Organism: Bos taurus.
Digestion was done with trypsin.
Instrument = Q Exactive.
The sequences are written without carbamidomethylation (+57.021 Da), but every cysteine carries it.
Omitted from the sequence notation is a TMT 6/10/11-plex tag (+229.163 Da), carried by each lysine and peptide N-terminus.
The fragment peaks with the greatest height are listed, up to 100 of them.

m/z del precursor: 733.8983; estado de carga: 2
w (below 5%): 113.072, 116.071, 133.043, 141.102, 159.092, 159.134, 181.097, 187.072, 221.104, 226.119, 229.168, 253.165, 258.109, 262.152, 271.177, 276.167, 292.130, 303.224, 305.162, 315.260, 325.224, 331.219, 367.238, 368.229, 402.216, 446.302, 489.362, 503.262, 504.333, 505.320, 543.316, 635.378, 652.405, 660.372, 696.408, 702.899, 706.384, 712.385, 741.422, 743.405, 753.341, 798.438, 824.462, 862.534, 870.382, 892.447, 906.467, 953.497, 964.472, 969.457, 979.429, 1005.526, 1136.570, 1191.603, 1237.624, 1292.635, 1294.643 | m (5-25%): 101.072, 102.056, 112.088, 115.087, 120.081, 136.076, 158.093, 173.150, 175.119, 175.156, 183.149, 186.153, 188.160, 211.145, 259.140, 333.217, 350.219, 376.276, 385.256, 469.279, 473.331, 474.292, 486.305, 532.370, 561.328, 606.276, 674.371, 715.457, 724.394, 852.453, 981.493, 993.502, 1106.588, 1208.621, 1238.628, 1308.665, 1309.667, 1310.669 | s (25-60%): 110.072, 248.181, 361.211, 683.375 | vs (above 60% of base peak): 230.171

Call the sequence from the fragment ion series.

For the precursor at m/z 733.8983 in charge state 2+, the neutral mass is 1465.782 Da.

y series, C-terminal end first, starting from the mass of water plus a proton (19.018):
y2 276.167: +257.149 = a gap, perhaps R + T
y4 486.305: +210.138 = a gap, perhaps L/I + P
y6 743.405: +257.100 = a gap, perhaps A + W, or C(+57.02) + P, or E + Q
y7 906.467: +163.062 = Y
y8 993.502: +87.035 = S
y9 1106.588: +113.086 = L/I
The last y ion falls 360.20 short of MH+, which corresponds to M with the terminal +229.16

From the N-terminus, the b series, with one proton (1.007) as its origin:
b1 361.211: +360.204 = M with the terminal +229.16
b2 474.292: +113.081 = L/I
b3 561.328: +87.036 = S
b4 724.394: +163.066 = Y
b5 852.453: +128.059 = Q
b6 981.493: +129.040 = E

These steps get as far as MLSYQE(210.138 Da)(257.149 Da), leaving the gaps open. L is written for L/I.

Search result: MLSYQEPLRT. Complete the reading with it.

Gap 210.138 -> PL (210.137)
Gap 257.149 -> RT (257.149)
Calculated mass 1465.780 Da; observed 1465.782 Da.

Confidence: almost certain, 99%
Assigned peaks:
101.072  imm. Q
102.056  y(1)-H2O
112.088  imm. R-NH3
136.076  imm. Y
230.171  intact tag
259.140  y(2)-NH3
276.167  y(2)
333.217  a(1)
361.211  b(1)
446.302  a(2)
469.279  y(4)-NH3
474.292  b(2)
486.305  y(4)
543.316  b(3)-H2O
561.328  b(3)
674.371  b(9) 2+
706.384  b(4)-H2O
724.394  b(4)
743.405  y(6)
852.453  b(5)
906.467  y(7)
953.497  a(6)
964.472  b(6)-NH3
981.493  b(6)
993.502  y(8)
1106.588  y(9)